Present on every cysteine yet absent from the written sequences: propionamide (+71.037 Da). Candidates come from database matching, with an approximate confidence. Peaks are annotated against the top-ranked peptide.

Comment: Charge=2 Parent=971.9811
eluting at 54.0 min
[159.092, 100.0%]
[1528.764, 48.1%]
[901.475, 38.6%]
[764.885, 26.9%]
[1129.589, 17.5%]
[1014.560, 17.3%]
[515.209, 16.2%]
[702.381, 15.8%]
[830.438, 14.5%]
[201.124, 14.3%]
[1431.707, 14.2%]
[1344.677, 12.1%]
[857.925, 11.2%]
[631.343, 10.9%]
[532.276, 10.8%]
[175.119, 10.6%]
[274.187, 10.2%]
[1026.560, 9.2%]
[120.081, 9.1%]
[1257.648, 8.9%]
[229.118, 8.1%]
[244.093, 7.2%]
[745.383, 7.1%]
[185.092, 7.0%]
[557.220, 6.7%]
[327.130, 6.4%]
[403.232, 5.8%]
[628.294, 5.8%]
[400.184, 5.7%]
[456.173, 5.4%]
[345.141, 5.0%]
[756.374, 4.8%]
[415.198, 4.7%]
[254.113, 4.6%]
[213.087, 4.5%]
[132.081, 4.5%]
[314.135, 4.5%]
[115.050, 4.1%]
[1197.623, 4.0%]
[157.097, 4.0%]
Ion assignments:
y1 +R: 175.119
y2 +V: 274.187
y3 +E: 403.232
y4 +E: 532.276
y5 +V: 631.343
y6 +A: 702.381
y7 +Q: 830.438
y8 +A: 901.475
y9 +I: 1014.560
y10 +D: 1129.589
y11 +Q: 1257.648
y12 +S: 1344.677
y13 +S: 1431.707
y14 +P: 1528.764
y14(2+): 764.885
y15(2+) +W: 857.925
b2 +DI: 229.118
b3 +W: 415.198
y14-NH3(2+): 756.374
a2: 201.124
internal PS-CO: 157.097
internal PS: 185.092
internal QD: 244.093
internal PSSQ: 400.184
internal PSSQD: 515.209
internal PSSQDI: 628.294
W immonium: 159.092
Putative IDs:
1) DIWPSSQDIAQAVEEVR, probability 99%
Monoisotopic mass: 1941.9432 Da | Error: +2.3 ppm | Measured neutral mass: 1941.948 Da | Residues whose order the peaks leave open: D1-I2

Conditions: Proteins were proteolysed with trypsin. The experiment used Q Exactive as its mass spectrometer.